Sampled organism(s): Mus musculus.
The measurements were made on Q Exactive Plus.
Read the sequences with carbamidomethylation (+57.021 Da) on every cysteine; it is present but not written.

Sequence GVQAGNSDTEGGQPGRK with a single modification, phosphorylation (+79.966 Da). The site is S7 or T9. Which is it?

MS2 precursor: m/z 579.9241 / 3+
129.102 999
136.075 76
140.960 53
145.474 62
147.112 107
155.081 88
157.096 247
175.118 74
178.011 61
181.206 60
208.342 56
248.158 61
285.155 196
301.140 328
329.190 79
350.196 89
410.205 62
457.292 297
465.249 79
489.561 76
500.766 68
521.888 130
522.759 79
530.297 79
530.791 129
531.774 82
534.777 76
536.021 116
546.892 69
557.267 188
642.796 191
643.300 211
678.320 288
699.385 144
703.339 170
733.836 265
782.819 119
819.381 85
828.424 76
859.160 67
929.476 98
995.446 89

The site is S7, that is, GVQAGNS[Phospho]DTEGGQPGRK. Judged by y9²⁺ at 465.249, y10²⁺ at 522.759 and y9 at 929.476, the fit is to S7 and not to T9.

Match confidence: 99%
Assignments: 147.11 -> y1 +K, 457.29 -> y4 +PGR, 699.39 -> y7 +GGQ, 350.20 -> y7²⁺, 828.42 -> y8 +E, 929.48 -> y9 +T, 465.25 -> y9²⁺, 522.76 -> y10²⁺ +D, 157.10 -> b2 +GV, 285.16 -> b3 +Q, 557.27 -> y11-H3PO4²⁺, 642.80 -> y13-H3PO4²⁺, 678.32 -> y14-H3PO4²⁺, 782.82 -> y15-NH3²⁺, 129.10 -> a2, 155.08 -> PG internal, 643.30 -> y13-H3PO4²⁺ iso1